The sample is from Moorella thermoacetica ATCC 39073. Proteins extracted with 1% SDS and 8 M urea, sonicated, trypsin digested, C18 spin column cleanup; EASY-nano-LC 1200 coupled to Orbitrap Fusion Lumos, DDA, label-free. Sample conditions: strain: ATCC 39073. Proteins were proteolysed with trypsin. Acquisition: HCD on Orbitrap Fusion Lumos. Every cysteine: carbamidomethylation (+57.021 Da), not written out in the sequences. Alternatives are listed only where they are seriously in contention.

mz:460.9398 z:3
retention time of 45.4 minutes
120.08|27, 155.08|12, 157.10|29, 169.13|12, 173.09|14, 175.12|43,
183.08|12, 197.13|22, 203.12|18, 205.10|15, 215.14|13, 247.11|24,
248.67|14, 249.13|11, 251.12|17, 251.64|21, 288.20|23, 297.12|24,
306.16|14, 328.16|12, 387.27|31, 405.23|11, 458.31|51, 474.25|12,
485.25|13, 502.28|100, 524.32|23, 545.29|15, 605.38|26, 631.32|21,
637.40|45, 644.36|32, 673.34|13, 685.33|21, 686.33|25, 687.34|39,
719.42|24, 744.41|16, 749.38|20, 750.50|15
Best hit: KAQPVLLEPVMR (prob. 99%)
PTMs: none; Formula: C62H109N17O16S; Theoretical neutral mass: 1379.7959 Da; Matched intensity: 35%; Bonds covered: 7 of 11; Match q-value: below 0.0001
Fragment annotation:
502.28: y4
637.40: b6
175.12: y1
524.32: b5
251.64: y4++
631.32: y5
203.12: y3++
744.41: y6
306.16: y2
485.25: y4-NH3
405.23: y3
Probable second peptide in the scan: EANFAVLR (2+), giving y2 288.20, y3 387.27, y4 458.31, y5 605.38, y6 719.42